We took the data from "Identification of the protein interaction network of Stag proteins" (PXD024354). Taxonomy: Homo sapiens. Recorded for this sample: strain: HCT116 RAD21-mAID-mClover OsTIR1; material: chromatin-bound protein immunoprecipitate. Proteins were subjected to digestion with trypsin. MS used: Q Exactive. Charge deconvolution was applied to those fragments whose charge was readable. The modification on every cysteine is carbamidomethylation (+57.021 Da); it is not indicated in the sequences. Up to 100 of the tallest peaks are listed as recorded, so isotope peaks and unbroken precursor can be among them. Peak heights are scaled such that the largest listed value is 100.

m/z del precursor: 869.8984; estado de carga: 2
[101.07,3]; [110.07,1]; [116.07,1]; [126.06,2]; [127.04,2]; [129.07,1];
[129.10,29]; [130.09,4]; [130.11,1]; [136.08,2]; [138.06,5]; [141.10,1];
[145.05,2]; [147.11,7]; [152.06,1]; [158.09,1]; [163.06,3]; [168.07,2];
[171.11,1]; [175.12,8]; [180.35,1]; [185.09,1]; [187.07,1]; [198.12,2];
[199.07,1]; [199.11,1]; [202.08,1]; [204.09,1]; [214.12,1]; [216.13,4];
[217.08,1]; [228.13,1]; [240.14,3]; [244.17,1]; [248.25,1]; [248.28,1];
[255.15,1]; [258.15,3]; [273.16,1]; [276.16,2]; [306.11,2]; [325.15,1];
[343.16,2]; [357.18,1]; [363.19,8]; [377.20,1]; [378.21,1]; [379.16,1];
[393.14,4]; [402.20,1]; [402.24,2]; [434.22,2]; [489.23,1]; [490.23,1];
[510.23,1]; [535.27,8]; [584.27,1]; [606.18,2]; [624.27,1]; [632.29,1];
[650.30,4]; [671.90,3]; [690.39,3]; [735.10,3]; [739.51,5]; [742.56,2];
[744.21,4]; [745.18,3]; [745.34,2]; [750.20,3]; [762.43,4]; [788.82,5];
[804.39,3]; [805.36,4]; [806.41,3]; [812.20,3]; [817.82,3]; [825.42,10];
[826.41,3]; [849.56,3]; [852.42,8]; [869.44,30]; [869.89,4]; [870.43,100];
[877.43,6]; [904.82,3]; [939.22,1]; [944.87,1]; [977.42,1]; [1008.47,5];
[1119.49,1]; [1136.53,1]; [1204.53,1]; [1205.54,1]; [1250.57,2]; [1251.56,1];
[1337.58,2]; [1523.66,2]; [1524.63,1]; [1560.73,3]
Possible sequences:
- SKGESNQMNLDTASEK (confidence 0.99)
PTMs: none | Calculated mass: 1737.7839 Da | Error: -1.0 ppm | Intensity explained: 26% | Cleavages seen: 13 of 15 | Species: Homo sapiens
Annotated peaks: 147.11 [y1], 276.16 [y2], 363.19 [y3], 434.22 [y4], 535.27 [y5], 650.30 [y6], 877.43 [y8], 1008.47 [y9], 1136.53 [y10], 1250.57 [y11], 1523.66 [y14], 216.13 [b2], 273.16 [b3], 402.20 [b4], 489.23 [b5], 1204.53 [b11], 129.10 [y1-H2O], 130.09 [y1-NH3], 258.15 [y2-H2O], 632.29 [y6-H2O], 1119.49 [y10-NH3], 198.12 [b2-H2O], 199.11 [b2-NH3], 255.15 [b3-H2O], 343.16 [int NLD], 101.07 [immonium Q], 130.11 [y1-H2O 13C]